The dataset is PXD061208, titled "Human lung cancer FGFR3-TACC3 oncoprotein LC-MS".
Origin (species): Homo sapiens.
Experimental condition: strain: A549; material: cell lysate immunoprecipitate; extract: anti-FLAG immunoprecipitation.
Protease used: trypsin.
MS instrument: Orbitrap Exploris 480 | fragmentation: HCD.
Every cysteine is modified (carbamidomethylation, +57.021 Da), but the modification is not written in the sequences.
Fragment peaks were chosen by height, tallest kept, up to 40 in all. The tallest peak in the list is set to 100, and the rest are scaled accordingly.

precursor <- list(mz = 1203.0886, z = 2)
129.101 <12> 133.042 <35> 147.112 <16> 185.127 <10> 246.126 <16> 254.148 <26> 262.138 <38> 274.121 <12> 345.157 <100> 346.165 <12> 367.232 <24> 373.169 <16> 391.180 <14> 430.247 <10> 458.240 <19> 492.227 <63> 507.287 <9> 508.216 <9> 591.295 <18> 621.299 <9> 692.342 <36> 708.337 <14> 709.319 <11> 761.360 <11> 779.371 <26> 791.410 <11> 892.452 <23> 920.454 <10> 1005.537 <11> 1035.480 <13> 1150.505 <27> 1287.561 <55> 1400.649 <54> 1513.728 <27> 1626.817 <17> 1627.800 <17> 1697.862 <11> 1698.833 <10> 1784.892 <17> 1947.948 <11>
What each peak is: [(129.101, "y1-H2O+"), (133.042, "imm. C(cam)"), (147.112, "y1+"), (185.127, "b2+"), (246.126, "int. CI-CO"), (262.138, "y2+"), (274.121, "int. CI"), (345.157, "b3+"), (373.169, "y3-H2O+"), (391.180, "y3+"), (430.247, "a4+"), (458.240, "b4+"), (492.227, "y4+"), (508.216, "int. ACIY"), (591.295, "y5+"), (621.299, "b5+"), (692.342, "y6+"), (708.337, "b6+"), (761.360, "b7-H2O+"), (779.371, "b7+"), (791.410, "y7+"), (892.452, "b8+"), (920.454, "y8+"), (1005.537, "b9+"), (1035.480, "y9+"), (1150.505, "y10+"), (1287.561, "y11+"), (1400.649, "y12+"), (1513.728, "y13+"), (1626.817, "y14+"), (1697.862, "y15+"), (1784.892, "y16+"), (1947.948, "y17+")]
Call: LACIYSALILHDDEVTVTEDK, very strong, 99%
PTMs: only the fixed ones; Chemical formula: C105H169N25O37S; Calculated mass: 2404.1832 Da; Precursor mass error: -8.5 ppm; Bond coverage: 19 of 20; Taxon: Homo sapiens; Observed mass: 2404.163 Da